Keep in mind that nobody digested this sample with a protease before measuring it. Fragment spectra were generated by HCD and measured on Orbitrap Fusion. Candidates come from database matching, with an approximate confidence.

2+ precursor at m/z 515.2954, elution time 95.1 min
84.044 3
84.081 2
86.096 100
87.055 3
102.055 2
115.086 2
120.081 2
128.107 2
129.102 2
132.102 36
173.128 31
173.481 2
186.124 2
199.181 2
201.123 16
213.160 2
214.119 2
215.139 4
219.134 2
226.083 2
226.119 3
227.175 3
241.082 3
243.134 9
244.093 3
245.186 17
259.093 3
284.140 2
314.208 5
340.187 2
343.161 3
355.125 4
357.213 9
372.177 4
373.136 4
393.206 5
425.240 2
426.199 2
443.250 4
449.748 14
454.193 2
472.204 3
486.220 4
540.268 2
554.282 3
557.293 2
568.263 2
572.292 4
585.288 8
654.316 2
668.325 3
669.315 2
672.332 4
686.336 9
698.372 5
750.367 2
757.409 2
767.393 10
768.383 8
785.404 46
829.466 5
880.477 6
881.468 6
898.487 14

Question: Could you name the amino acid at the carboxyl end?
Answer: It is leucine or isoleucine (L/I).

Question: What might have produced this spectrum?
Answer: SILEENVLL, probability 0.99

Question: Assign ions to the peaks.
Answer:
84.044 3 E-H2O immonium
84.081 2 n/a
86.096 100 L/I immonium
87.055 3 N immonium
102.055 2 E immonium
115.086 2 n/a
120.081 2 n/a
128.107 2 n/a
129.102 2 n/a
132.102 36 y1
173.128 31 a2
173.481 2 n/a
186.124 2 internal NV-CO
199.181 2 n/a
201.123 16 b2
213.160 2 internal VL
214.119 2 internal NV
215.139 4 internal LE-CO
219.134 2 n/a
226.083 2 internal EN-H2O
226.119 3 n/a
227.175 3 y2-H2O
241.082 3 internal EE-H2O
243.134 9 internal LE
244.093 3 internal EN
245.186 17 y2
259.093 3 internal EE
284.140 2 n/a
314.208 5 b3
340.187 2 n/a
343.161 3 internal ENV
355.125 4 internal EEN-H2O
357.213 9 n/a
372.177 4 internal LEE
373.136 4 internal EEN
393.206 5 n/a
425.240 2 b4-H2O
426.199 2 n/a
443.250 4 b4
449.748 14 n/a
454.193 2 n/a
472.204 3 internal EENV
486.220 4 internal LEEN
540.268 2 n/a
554.282 3 b5-H2O
557.293 2 n/a
568.263 2 n/a
572.292 4 b5
585.288 8 n/a
654.316 2 n/a
668.325 3 b6-H2O
669.315 2 b6-NH3
672.332 4 n/a
686.336 9 b6
698.372 5 y6-H2O
750.367 2 n/a
757.409 2 a7
767.393 10 b7-H2O
768.383 8 b7-NH3
785.404 46 b7
829.466 5 y7
880.477 6 b8-H2O
881.468 6 b8-NH3
898.487 14 b8

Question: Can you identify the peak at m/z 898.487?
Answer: At m/z 898.487 the ion is b8, which denotes the first 8 residues (SILEENVL), charge 1+.

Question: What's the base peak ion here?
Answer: m/z: 86.096 | Ion: L/I immonium | Description: the immonium ion of leucine or isoleucine

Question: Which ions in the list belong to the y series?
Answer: y1, y2 and y7.

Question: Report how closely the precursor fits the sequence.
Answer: Calculation gives m/z 515.2950, hence an error of +0.8 ppm.